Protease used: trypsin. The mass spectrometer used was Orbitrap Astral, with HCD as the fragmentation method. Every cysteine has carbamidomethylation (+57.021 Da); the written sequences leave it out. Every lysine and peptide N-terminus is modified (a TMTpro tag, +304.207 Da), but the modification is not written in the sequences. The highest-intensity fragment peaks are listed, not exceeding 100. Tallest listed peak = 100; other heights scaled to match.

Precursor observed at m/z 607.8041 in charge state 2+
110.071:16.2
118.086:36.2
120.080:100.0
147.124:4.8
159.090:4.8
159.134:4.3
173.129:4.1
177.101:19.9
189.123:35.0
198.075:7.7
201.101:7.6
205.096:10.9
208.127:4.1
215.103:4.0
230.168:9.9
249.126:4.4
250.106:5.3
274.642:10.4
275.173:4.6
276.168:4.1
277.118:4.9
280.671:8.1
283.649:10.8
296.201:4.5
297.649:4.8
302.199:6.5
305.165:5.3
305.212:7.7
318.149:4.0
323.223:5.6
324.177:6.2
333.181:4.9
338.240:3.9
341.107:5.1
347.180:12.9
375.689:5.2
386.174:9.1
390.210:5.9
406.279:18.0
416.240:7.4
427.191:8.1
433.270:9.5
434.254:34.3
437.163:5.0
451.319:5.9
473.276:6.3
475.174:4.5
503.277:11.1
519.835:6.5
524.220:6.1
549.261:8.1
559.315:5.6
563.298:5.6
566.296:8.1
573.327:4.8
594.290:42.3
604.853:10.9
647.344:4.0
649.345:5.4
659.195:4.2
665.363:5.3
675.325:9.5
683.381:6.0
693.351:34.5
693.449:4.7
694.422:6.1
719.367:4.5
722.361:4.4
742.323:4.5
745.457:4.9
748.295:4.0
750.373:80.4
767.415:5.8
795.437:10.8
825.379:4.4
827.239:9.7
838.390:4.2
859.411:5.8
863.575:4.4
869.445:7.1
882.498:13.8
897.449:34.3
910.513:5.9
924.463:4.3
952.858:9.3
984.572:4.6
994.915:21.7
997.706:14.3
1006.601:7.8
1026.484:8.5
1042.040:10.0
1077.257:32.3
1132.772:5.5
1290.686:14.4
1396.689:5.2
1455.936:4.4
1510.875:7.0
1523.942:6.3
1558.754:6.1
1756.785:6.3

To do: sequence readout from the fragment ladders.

For precursor m/z 607.8041 and charge 2+: neutral mass 1213.594 Da.

b series, read from the N-terminus, beginning at a proton (1.007):
b1 434.254: +433.247 = E with the terminal +304.21
b2 594.290: +160.036 = C(+57.02)
b3 693.351: +99.061 = V
b4 750.373: +57.022 = G
b5 897.449: +147.076 = F
b6 1026.484: +129.035 = E
The last b ion falls 170.11 short of MH+ minus water, which corresponds to perhaps A + V, or G + L/I (order unknown)

Partial sequence: ECVGFE{170.11}.

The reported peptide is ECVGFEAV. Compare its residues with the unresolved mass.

- AV: calculated 170.106, observed 170.11
The peptide's calculated mass is 1213.597 Da.

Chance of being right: 99%
Peak identities: 118.09 is y1+ | 189.12 is y2+ | 434.25 is b1+ | 594.29 is b2+ | 693.35 is b3+ | 750.37 is b4+ | 897.45 is b5+ | 1026.48 is b6+ | 566.30 is a2+ | 665.36 is a3+ | 869.45 is a5+ | 120.08 is immonium F | 305.21 is tag ion